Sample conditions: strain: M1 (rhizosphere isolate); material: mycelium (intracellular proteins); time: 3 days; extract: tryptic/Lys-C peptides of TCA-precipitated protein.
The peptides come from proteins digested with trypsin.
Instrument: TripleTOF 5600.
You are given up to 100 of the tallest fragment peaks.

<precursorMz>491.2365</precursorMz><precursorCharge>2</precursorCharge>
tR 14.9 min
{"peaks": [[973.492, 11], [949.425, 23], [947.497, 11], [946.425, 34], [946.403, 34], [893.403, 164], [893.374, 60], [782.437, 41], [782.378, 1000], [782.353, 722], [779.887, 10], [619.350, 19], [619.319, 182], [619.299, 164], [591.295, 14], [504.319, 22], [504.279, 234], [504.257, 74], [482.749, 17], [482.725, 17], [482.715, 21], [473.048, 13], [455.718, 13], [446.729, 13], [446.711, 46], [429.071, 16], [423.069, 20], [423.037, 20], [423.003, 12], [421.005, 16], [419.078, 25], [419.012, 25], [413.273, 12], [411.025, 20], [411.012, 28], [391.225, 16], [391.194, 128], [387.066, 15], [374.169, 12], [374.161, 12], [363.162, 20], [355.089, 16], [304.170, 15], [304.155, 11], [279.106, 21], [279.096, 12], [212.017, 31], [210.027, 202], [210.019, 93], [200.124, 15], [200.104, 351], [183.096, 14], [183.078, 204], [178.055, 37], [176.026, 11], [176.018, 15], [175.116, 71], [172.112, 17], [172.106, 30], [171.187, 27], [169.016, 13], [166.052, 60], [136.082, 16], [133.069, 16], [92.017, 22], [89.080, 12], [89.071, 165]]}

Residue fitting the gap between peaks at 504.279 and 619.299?
Gap: 115.020 | Match: aspartate (D) | Residue mass: 115.027

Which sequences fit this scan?
AQYDISER (99%)

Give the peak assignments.
a(2) 172.106, y(1) 175.116, b(2)-17 183.078, b(2) 200.104, int YD 279.096, b(3) 363.162, y(3)-17 374.169, y(3) 391.194, y(7)-18^2+ 446.711, y(7)^2+ 455.718, parent-17^2+ 482.725, y(4) 504.279, y(5) 619.299, y(6) 782.378, y(7)-17 893.403

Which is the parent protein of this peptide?
Small ribosomal subunit protein uS4 (rpsD, A0A423UTC8), residues 59 to 66.

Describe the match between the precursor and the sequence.
Taking 491.2354 as the calculated m/z, the error equals +2.2 ppm.